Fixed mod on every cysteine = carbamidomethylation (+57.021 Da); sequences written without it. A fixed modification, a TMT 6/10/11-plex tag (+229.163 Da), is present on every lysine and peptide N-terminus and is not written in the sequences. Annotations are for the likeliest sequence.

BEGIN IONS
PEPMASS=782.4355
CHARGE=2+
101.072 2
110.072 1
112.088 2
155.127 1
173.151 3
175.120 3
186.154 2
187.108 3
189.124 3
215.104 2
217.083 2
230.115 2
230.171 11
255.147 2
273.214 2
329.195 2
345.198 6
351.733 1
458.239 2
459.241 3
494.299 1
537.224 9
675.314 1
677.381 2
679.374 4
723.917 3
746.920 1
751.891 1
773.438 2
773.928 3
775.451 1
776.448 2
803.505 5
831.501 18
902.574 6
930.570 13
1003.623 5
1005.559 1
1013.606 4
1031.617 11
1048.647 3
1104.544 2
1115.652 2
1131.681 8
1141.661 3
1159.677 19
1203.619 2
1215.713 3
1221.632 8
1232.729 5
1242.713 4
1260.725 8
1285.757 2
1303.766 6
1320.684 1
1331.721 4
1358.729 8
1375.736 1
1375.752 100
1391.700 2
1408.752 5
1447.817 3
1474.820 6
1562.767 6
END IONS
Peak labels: 1375.752 (b8), 1159.677 (b6), 831.501 (b3), 930.570 (b4), 230.171 (intact tag), 1031.617 (b5), 1358.729 (b8-NH3), 1131.681 (a6), 1260.725 (b7), 1474.820 (b9), 345.198 (b1), 902.574 (a4), 1232.729 (a7), 803.505 (a3), 1003.623 (a5), 1013.606 (b5-H2O), 679.374 (b8-H2O^2), 1242.713 (b7-H2O), 1141.661 (b6-H2O), 773.928 (p-NH3^2), 189.124 (y2), 187.108 (int. DV-CO), 230.115 (int. TQ), 217.083 (int. TD), 215.104 (int. DV), 773.438 (p-H2O^2), 101.072 (immonium Q)
Sequence: DKEVTQTDVA
Conf.: very strong
PTMs: only the fixed ones
Error: +0.4 ppm
Share of listed intensity explained: 73%
Bonds covered: 8 of 9
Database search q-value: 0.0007
Protein: Cell division protein FtsA (ftsA, Q0K6M8)
Residues: 100-109
Protein's organism: Cupriavidus necator
Measured neutral mass: 1562.856 Da
Stretches of unproven order: K2-E3

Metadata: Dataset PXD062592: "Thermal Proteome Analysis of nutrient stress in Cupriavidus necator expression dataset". Sample source (organism): Cupriavidus necator H16. Recorded for this sample: strain: H16; material: cells. Peptides were generated by digestion with trypsin. MS/MS acquired on Q Exactive. Peaks come from MaxQuant's processed lists, in which most multiply charged fragments are given as 1+.